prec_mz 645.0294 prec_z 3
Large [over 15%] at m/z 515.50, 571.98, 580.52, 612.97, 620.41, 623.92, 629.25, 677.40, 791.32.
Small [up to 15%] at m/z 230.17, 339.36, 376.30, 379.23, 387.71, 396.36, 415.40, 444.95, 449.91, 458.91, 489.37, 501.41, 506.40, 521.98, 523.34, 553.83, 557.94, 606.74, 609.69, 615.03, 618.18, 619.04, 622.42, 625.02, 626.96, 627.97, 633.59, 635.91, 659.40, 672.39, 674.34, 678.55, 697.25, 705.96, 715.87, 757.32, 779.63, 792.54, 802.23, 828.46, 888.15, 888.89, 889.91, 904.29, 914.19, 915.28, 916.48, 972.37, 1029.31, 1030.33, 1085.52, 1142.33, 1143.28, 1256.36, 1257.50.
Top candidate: [+229.1629]-RC[+57.0215]PGESLINPGFK[+229.1629] - firm
PTMs: a TMT 6/10/11-plex tag on the N-terminus, carbamidomethylation on C2 and a TMT 6/10/11-plex tag on K13; Precursor error: +0.3 ppm; Intensity explained: 54%; Protein: Protein PAXX (PAXX, Q9BUH6); Protein positions: 179-191; Organism: Homo sapiens; Neutral mass: 1932.066 Da; Order not shown by the fragments: R1-E5
Assignments:
339.36	y4^2
376.30	y1
396.36	y5^2
415.40	b5^2
458.91	b6^2
515.50	b7^2
523.34	y2
571.98	b8^2
580.52	y3
629.25	b9^2
659.40	y4-H2O
672.39	a4
677.40	y4
678.55	y4+i
705.96	b11^2
779.63	b12^2
791.32	y5

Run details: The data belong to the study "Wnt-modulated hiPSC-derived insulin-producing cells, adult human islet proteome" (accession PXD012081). In terms of species, the sample is from Homo sapiens. The sample: run type: fraction series; material: hiPSC-derived pancreatic endocrine cells and adult pancreatic islets (mixed in TMT pool); extract: basic pH reversed-phase peptide fraction. Digestion of the proteins employed trypsin. Instrument and fragmentation method: Orbitrap Fusion, CID. Fragments were measured at unit resolution, so match them within 0.5 m/z.